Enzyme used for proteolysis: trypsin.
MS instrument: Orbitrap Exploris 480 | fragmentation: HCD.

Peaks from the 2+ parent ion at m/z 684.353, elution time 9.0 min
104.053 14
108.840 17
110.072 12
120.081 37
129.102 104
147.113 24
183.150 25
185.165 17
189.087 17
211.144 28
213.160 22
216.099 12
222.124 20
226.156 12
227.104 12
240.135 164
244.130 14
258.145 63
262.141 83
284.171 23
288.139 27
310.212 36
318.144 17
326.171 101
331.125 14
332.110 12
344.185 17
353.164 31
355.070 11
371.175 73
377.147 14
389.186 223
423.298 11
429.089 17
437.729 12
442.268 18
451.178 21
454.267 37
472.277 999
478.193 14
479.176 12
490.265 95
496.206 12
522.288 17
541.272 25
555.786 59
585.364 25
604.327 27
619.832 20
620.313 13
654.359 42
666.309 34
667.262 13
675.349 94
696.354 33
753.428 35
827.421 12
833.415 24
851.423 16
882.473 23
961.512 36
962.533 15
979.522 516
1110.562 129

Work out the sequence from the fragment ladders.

With m/z 684.353 and charge 2+, the precursor has a neutral mass of 1366.691 Da.

y ions: C-terminus first, starting mass water plus a proton (19.018):
y1 147.113: +128.095 = K
y2 284.171: +137.058 = H
y4 541.272: +257.101 = a gap (could be A + W, or E + Q, in either order)
y5 654.359: +113.087 = L/I
y6 753.428: +99.069 = V
y7 882.473: +129.045 = E
y8 979.522: +97.049 = P
y9 1110.562: +131.040 = M
From the final y ion to the whole peptide (MH+): 257.14 = a gap (could be E + K, or R + T, in either order)

From a start of one proton (1.007), the b ions read from the N-terminal end:
b2 258.145: +257.138 = a gap (could be E + K, or R + T, in either order)
b3 389.186: +131.041 = M

These singly charged ions give only part of the sequence: (257.138 Da)MPEVL(257.101 Da)HK. Each L may be isoleucine.

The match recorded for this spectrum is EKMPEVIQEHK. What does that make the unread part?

The gap of 257.138 is EK, calculated 257.138.
The gap of 257.101 is QE, calculated 257.101.
The whole peptide comes to 1366.691 Da, against 1366.691 measured.

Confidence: near certain, 99%
Fragment matches: 104.053 Imm-M; 110.072 Imm-H; 129.102 y1-H2O; 147.113 y1; 185.165 int VI-CO; 213.160 int VI; 227.104 int PE; 240.135 b2-H2O; 258.145 b2; 284.171 y2; 326.171 int PEV; 371.175 b3-H2O; 389.186 b3; 490.265 y8²⁺; 541.272 y4; 555.786 y9²⁺; 619.832 y10²⁺; 654.359 y5; 675.349 prec-H2O²⁺; 696.354 int PEVIQE; 753.428 y6; 882.473 y7; 961.512 y8-H2O; 979.522 y8; 1110.562 y9